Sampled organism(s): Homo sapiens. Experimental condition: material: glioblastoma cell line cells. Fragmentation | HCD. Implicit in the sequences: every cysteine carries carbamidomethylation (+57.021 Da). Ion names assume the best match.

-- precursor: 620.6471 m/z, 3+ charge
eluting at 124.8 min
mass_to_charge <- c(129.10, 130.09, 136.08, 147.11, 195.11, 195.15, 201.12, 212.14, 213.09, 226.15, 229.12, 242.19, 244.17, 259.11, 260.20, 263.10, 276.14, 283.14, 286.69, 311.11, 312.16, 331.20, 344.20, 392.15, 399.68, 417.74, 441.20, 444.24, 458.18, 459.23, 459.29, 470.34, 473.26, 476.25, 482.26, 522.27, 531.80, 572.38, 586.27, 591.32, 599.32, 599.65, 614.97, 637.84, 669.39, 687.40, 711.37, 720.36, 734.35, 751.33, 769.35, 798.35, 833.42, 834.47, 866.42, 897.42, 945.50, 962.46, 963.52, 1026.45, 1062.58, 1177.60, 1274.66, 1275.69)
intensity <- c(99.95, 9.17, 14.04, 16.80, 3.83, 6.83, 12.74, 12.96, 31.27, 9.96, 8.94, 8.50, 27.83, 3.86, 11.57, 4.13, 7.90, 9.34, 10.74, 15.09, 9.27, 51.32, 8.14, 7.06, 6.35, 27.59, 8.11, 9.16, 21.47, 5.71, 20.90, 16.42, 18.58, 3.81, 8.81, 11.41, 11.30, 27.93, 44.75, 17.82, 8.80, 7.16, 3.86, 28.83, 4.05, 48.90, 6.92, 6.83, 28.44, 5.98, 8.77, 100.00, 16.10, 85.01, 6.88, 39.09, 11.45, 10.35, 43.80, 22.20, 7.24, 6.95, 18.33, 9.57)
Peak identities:
- y1-H2O, 129.10
- y1-NH3, 130.09
- immonium Y, 136.08
- y1, 147.11
- internal VE-CO, 201.12
- b2-CH4SO, 212.14
- internal PD, 213.09
- y2-H2O, 226.15
- internal VE, 229.12
- internal IK, 242.19
- y2, 244.17
- b2-NH3, 259.11
- internal FD, 263.10
- b2, 276.14
- y5++, 286.69
- internal M[+15.9949]Y, 311.11
- internal PDV, 312.16
- y3, 331.20
- y6++, 344.20
- internal EFD, 392.15
- b6++, 399.68
- y7++, 417.74
- internal PDVE, 441.20
- internal DIKS, 444.24
- internal M[+15.9949]YF, 458.18
- y4, 459.29
- y8-H2O++, 473.26
- y8++, 482.26
- b4-CH4SO, 522.27
- y9++, 531.80
- y5, 572.38
- b4, 586.27
- prec-NH3+++, 614.97
- y11++, 637.84
- y6-H2O, 669.39
- y6, 687.40
- y12++, 711.37
- b6-CH4SO, 734.35
- b6, 798.35
- b7-CH4SO, 833.42
- y7, 834.47
- y14++, 866.42
- b7, 897.42
- y8-H2O, 945.50
- b8-CH4SO, 962.46
- y8, 963.52
- b8, 1026.45
- y9, 1062.58
- y10, 1177.60
- y11, 1274.66
Peptide candidates:
  KM[+15.9949]YFPDVEFDIKSPK - 99%
Modified residues: oxidation on M2 | Monoisotopic mass: 1858.9175 Da | Backbone bonds with an ion: 14 of 14 | From protein: Neuroblast differentiation-associated protein AHNAK (AHNAK, Q09666) | Protein positions: 5087-5101 | Measured neutral mass: 1858.919 Da